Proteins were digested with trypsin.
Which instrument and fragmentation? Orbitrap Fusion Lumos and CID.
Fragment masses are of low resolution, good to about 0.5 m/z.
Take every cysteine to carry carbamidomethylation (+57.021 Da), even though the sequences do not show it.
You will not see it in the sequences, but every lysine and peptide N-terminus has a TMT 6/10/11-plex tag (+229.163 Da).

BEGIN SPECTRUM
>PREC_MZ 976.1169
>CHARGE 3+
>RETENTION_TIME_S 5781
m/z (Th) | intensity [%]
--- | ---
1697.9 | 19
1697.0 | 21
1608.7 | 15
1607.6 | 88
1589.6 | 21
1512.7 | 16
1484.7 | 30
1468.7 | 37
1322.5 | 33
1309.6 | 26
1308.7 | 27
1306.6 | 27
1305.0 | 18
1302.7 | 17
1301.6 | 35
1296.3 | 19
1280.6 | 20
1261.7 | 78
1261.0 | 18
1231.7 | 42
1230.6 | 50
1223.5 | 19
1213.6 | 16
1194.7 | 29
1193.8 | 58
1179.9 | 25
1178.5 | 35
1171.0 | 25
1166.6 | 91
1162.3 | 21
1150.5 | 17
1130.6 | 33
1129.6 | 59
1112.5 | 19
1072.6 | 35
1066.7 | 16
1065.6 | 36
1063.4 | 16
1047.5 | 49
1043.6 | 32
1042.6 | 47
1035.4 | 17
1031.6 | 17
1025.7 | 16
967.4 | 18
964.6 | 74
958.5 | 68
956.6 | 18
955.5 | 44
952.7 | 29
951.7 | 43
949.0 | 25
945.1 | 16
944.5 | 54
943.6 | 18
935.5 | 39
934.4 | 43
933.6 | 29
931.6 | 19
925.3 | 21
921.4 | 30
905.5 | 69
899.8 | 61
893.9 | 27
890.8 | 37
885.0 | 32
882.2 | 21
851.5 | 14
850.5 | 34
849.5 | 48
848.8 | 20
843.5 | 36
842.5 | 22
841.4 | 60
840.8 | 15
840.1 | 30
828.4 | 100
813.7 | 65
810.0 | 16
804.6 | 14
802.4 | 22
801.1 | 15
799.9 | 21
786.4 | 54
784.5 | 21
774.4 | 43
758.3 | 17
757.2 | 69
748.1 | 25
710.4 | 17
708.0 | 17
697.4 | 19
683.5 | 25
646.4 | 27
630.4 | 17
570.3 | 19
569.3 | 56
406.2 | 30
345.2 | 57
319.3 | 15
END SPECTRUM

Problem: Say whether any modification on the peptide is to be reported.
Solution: Yes, report oxidation on M13.

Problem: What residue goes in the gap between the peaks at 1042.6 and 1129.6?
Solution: The observed gap, 87.0, agrees with the residue mass of serine (S), 87.0.

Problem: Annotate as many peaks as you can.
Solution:
y3: 319.3
y4: 406.2
y5: 569.3
y5 isotope: 570.3
y6: 697.4
y14(2+): 708.0
b13-18(2+): 748.1
b13(2+): 757.2
y7: 784.5
b14-18(2+): 804.6
y16(2+): 810.0
b14(2+): 813.7
b15-18(2+): 840.1
y8: 841.4
y8 isotope: 842.5
b15(2+): 848.8
b16(2+): 899.8
y19(2+): 931.6
b7-18: 933.6
y9: 955.5
y9 isotope: 956.6
y10: 1042.6
b8: 1065.6
b8 isotope: 1066.7
y11-17: 1112.5
y11: 1129.6
y11 isotope: 1130.6
b22(2+): 1179.9
b10: 1193.8
b10 isotope: 1194.7
y12-17: 1213.6
y12: 1230.6
y12 isotope: 1231.7
b23(2+): 1261.0
y13: 1301.6
y13 isotope: 1302.7
b11: 1308.7
b11 isotope: 1309.6
b13: 1512.7
b15: 1697.0
b15 isotope: 1697.9

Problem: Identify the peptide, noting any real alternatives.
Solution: FSASDLTNGADGM(ox)LATSSNGSQYSGSR 0.99

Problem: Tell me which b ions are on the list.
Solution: b8, b10, b11, b13, b14, b15, b16, b22 and b23.

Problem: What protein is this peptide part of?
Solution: Transcription factor Dp-1 (TFDP1, Q14186), residues 359 to 385.

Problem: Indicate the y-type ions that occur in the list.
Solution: y3, y4, y5, y6, y7, y8, y9, y10, y11, y12, y13, y14, y16 and y19.

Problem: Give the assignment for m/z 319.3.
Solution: m/z 319.3, ion y3, the last 3 residues (GSR), charge 1+.